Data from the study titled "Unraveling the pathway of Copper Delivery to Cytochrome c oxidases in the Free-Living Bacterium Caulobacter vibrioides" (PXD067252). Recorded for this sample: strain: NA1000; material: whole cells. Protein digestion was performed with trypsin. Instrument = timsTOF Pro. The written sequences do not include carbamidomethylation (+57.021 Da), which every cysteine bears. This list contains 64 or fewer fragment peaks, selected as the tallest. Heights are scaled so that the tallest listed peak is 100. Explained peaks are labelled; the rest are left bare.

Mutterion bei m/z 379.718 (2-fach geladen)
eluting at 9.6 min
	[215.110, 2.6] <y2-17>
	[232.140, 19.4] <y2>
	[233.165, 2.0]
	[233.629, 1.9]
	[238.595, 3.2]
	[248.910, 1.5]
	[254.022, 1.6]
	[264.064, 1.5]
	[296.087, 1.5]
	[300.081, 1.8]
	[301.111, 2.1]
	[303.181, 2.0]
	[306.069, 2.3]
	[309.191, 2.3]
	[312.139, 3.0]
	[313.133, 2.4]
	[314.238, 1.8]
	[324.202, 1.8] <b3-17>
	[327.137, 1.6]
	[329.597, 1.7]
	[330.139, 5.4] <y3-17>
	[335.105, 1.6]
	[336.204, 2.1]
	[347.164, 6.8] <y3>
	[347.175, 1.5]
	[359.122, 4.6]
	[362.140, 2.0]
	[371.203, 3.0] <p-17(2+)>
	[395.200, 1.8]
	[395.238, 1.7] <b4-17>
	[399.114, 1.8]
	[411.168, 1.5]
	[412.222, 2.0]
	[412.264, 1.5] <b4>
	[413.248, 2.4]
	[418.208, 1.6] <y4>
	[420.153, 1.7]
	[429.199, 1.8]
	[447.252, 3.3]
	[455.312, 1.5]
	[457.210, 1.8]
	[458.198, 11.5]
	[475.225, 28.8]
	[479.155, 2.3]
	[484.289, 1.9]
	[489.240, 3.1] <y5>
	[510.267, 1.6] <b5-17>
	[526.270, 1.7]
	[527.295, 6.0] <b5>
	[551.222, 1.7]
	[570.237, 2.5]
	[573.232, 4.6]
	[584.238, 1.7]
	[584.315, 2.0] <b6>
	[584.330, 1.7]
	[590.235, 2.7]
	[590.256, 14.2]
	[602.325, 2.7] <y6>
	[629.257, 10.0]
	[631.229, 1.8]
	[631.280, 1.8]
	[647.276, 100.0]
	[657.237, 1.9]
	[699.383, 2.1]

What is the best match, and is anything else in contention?
RLAADGR
Estimated confidence: 99%

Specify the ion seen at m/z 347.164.
The ion at m/z 347.164 is y3, corresponding to the last 3 residues (DGR), charge 1+.